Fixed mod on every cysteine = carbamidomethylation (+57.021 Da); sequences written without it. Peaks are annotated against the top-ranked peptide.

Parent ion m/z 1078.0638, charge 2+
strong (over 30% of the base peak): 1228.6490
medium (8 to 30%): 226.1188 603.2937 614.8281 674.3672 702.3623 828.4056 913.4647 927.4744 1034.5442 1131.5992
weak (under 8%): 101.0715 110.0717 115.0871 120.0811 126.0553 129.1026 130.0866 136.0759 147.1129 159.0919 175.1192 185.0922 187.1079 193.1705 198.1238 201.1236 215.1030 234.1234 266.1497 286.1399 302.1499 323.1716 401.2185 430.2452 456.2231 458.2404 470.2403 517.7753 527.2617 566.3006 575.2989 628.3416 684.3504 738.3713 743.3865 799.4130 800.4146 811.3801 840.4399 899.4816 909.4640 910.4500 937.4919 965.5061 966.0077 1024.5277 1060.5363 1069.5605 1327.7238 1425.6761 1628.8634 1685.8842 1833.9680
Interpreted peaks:
y1 +R: 175.1192
y7: 743.3865
y8 +P: 840.4399
y9 +P: 937.4919
y10 +P: 1034.5442
y10²⁺: 517.7753
y11 +P: 1131.5992
y11²⁺: 566.3006
y12 +P: 1228.6490
y12²⁺: 614.8281
y13 +V: 1327.7238
y16 +PGF: 1628.8634
y17 +G: 1685.8842
y19²⁺ +PF: 965.5061
b2 +PQ: 226.1188
b3 +P: 323.1716
b4 +F: 470.2403
b5 +G: 527.2617
b8 +PGF: 828.4056
b9 +V: 927.4744
b10 +P: 1024.5277
b8-NH3: 811.3801
b9-H2O: 909.4640
b9-NH3: 910.4500
a2: 198.1238
a8: 800.4146
a9: 899.4816
internal PFG: 302.1499
internal PGFV: 401.2185
internal PFGPG: 456.2231
internal PFGPGF: 603.2937
imm Q: 101.0715
imm F: 120.0811
imm Y: 136.0759
y19²⁺ isotope: 966.0077
Top candidate: PQPFGPGFVPPPPPPPYGPGR, 99%
PTMs: none
Formula: C106H147N25O24
Calculated mass: 2154.1051 Da
Explained intensity: 73%
Source protein: Submaxillary gland androgen-regulated protein 3B (SMR3B, P02814)
Protein positions: 38-58
Taxon: Homo sapiens
Stretches of unproven order: P1-Q2, P6-F8, P15-G20

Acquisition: Derived from Homo sapiens. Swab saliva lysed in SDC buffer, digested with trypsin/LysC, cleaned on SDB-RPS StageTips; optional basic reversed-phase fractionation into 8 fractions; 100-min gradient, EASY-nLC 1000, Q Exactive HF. Conditions of this sample: material: saliva; clinical group: healthy; fraction: 1. Frag. method: HCD.